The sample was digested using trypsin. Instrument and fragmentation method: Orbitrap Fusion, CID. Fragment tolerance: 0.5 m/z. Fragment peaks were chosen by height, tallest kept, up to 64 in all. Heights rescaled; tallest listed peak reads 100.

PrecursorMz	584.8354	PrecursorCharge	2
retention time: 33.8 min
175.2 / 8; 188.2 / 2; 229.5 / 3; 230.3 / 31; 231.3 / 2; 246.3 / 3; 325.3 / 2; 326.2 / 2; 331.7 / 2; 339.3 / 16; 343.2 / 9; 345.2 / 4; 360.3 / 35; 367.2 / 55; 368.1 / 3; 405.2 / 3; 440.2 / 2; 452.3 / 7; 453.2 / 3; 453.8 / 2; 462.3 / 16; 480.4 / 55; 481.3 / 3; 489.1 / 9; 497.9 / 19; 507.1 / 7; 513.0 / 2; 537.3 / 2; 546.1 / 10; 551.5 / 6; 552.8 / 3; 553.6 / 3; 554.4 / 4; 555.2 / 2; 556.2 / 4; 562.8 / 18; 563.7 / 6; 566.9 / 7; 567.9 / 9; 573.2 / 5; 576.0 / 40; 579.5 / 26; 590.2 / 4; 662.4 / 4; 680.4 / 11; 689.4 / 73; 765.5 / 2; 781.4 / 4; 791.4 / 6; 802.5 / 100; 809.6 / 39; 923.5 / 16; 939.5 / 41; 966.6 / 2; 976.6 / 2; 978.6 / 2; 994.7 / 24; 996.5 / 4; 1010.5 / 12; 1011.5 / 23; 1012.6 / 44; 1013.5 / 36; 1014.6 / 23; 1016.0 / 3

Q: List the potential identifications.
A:
* [+229.1629]-HIVTENAR (prob. 0.99)

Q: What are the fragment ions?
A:
  802.5 y7
  689.4 y6
  367.2 b1
  480.4 b2
  576.0 prec-H2O++
  809.6 b5
  360.3 y3
  579.5 b3
  994.7 b7
  497.9 b7++
  923.5 b6
  339.3 a1
  462.3 b2-H2O
  680.4 b4
  343.2 y3-NH3
  175.2 y1
  452.3 a2
  791.4 b5-H2O
  551.5 a3
  573.2 y5-NH3
  345.2 y6++
  662.4 b4-H2O
  246.3 y2
  368.1 b1 isotope
  481.3 b2 isotope
  976.6 b7-H2O
  966.6 a7

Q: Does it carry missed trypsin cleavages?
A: No missed sites.

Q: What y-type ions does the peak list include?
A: y1, y2, y3, y6 and y7.